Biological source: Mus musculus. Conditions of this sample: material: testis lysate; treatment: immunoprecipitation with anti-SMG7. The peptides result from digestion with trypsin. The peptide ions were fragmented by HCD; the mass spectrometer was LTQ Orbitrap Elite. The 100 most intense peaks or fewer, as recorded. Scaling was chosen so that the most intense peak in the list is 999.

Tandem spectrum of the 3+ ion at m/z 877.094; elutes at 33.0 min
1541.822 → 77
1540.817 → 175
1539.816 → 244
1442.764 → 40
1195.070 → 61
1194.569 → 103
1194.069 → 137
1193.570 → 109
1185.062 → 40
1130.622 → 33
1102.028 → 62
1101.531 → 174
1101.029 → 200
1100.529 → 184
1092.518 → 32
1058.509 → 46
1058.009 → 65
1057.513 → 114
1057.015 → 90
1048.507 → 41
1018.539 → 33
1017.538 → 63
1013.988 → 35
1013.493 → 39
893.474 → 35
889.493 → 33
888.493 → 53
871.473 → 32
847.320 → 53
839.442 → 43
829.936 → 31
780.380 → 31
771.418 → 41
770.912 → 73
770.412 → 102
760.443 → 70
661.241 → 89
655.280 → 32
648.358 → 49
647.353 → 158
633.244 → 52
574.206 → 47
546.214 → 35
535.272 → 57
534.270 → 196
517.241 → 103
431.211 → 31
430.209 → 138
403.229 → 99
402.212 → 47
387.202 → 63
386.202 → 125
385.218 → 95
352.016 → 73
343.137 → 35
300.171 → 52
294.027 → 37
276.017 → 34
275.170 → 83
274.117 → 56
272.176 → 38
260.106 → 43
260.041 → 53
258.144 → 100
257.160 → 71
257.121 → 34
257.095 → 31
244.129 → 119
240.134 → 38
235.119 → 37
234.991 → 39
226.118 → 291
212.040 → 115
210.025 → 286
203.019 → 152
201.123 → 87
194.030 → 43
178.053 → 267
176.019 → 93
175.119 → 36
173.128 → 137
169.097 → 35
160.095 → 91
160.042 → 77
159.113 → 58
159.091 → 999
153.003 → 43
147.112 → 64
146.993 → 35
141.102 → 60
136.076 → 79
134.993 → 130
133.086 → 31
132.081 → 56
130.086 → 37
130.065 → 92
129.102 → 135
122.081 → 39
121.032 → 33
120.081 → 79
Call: [Carbamyl]-SIWSSSMMHPGPSALEQLLMQQK, probable, 90%
Modifications: carbamylation on the N-terminus
Chemical formula: C113H181N31O35S3
Explained intensity: 67%
Bonds covered: 15 of 22
Species: Mus musculus
Order taken from the database: S1-I2, S6-H9, G11-A14
Ions assigned: 159.091 -> Imm-W | 226.118 -> b2-H2O | 1539.816 -> y14 | 1101.029 -> y20++ M+1 | 534.270 -> y4 | 1100.529 -> y20++ | 1540.817 -> y14 M+1 | 1101.531 -> y20++ M+2 | 647.353 -> y5 | 430.209 -> b3 | 1194.069 -> y21++ M+1 | 129.102 -> y1-H2O | 386.202 -> y3-NH3 | 244.129 -> b2 | 1057.513 -> y19++ M+1 | 1193.570 -> y21++ | 1194.569 -> y21++ M+2 | 517.241 -> b4 | 770.412 -> y14++ | 258.144 -> y2-NH3 | 403.229 -> y3 | 385.218 -> y3-H2O | 160.095 -> Imm-W M+1 | 1057.015 -> y19++ | 275.170 -> y2 | 1541.822 -> y14 M+2 | 770.912 -> y14++ M+1 | 257.160 -> y2-H2O | 760.443 -> y6 | 1058.009 -> y19++ M+2 | 147.112 -> y1 | 1017.538 -> y8 | 387.202 -> int(IWS) | 1102.028 -> y20++ M+3 | 1195.070 -> y21++ M+3 | 535.272 -> y4 M+1 | 274.117 -> int(WS) | 888.493 -> y7 | 300.171 -> int(IW) | 648.358 -> y5 M+1 | 402.212 -> a3 | 1058.509 -> y19++ M+3 | 260.106 -> int(MQ) | 1048.507 -> b19++ | 771.418 -> y14++ M+2 | 1442.764 -> y13 | 1185.062 -> y21-NH3++ | 1013.493 -> y18++ | 272.176 -> int(IW-CO) | 130.086 -> y1-NH3 | 235.119 -> int(HP) | 1013.988 -> y18++ M+1 | 1130.622 -> y9 | 889.493 -> y7 M+1 | 1018.539 -> y8 M+1 | 871.473 -> y7-NH3 | 829.936 -> y15-H2O++ | 431.211 -> b3 M+1